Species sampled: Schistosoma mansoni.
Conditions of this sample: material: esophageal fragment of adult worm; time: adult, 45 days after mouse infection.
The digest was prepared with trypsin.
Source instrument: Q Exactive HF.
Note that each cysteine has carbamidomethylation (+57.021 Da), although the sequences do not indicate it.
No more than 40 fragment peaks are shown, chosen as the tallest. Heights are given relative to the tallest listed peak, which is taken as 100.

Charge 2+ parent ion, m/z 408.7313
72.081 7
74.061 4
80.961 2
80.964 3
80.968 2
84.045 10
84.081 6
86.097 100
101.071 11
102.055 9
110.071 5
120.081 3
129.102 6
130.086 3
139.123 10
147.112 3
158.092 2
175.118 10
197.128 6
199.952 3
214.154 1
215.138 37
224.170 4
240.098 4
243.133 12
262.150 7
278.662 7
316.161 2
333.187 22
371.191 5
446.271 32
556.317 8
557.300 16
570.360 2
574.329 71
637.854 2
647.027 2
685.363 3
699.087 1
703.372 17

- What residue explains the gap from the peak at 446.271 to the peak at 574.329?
  The separation is 128.058, consistent with glutamine (Q) at residue mass 128.059.

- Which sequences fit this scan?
  LEQLASR
Posterior probability: 99%
Next best: none

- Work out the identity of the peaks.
  y1 at 175.12; y2 at 262.15; y3 at 333.19; y4 at 446.27; y5 at 574.33; y6 at 703.37; b2 at 243.13; b3 at 371.19; y1-NH3 at 158.09; y3-NH3 at 316.16; y5-H2O at 556.32; y5-NH3 at 557.30; y5-H2O²⁺ at 278.66; y6-H2O at 685.36; a2 at 215.14; immonium E-H2O at 84.05; immonium L/I at 86.10; immonium Q at 101.07; immonium E at 102.06